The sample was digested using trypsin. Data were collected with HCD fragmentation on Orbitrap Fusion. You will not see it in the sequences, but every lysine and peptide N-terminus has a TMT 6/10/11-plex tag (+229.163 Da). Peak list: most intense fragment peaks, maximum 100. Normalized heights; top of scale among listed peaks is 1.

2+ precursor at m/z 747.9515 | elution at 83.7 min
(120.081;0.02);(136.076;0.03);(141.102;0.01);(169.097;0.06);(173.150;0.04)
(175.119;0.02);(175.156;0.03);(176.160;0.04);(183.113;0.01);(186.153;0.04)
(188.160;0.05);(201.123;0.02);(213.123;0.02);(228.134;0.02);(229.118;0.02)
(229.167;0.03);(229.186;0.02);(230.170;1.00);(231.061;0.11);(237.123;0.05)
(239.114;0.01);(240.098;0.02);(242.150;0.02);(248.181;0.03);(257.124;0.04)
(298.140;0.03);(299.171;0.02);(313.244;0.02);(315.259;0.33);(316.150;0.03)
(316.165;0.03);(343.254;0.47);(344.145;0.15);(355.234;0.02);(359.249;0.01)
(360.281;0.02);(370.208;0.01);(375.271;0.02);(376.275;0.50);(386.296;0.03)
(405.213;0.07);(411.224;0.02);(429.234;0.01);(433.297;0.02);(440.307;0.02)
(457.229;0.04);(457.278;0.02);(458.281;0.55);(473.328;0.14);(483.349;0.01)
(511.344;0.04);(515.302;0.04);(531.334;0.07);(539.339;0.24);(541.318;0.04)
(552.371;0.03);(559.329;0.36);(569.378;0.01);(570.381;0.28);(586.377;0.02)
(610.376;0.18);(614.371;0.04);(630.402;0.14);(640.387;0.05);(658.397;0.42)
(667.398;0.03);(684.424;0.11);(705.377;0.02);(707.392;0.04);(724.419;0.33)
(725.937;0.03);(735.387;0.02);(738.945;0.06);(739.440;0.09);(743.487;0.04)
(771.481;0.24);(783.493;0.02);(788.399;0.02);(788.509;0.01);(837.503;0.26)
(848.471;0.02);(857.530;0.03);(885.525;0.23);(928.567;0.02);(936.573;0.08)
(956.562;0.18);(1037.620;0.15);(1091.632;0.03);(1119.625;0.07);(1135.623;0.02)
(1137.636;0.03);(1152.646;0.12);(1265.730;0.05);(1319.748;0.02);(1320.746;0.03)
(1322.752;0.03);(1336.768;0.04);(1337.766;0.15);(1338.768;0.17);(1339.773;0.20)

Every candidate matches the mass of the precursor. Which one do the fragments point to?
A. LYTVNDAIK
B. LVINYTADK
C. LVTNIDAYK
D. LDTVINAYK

It is D, LDTVINAYK. Matched b and y ions stand at 4 for A, 4 for B, 8 for C and 16 for D.

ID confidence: near certain
What each peak is: 376.275 -> y1 +K | 539.339 -> y2 +Y | 610.376 -> y3 +A | 724.419 -> y4 +N | 837.503 -> y5 +I | 936.573 -> y6 +V | 1037.620 -> y7 +T | 1152.646 -> y8 +D | 343.254 -> b1 +L | 458.281 -> b2 +D | 559.329 -> b3 +T | 658.397 -> b4 +V | 771.481 -> b5 +I | 885.525 -> b6 +N | 956.562 -> b7 +A | 1119.625 -> b8 +Y | 359.249 -> y1-NH3 | 707.392 -> y4-NH3 | 1135.623 -> y8-NH3 | 541.318 -> b3-H2O | 640.387 -> b4-H2O | 315.259 -> a1 | 531.334 -> a3 | 630.402 -> a4 | 743.487 -> a5 | 857.530 -> a6 | 928.567 -> a7 | 1091.632 -> a8 | 738.945 -> prec-H2O++ | 739.440 -> prec-NH3++ | 183.113 -> internal TV-H2O | 201.123 -> internal TV | 228.134 -> internal IN | 298.140 -> internal DTV-H2O | 299.171 -> internal INA | 316.150 -> internal DTV | 429.234 -> internal DTVI | 136.076 -> immonium Y | 230.170 -> intact tag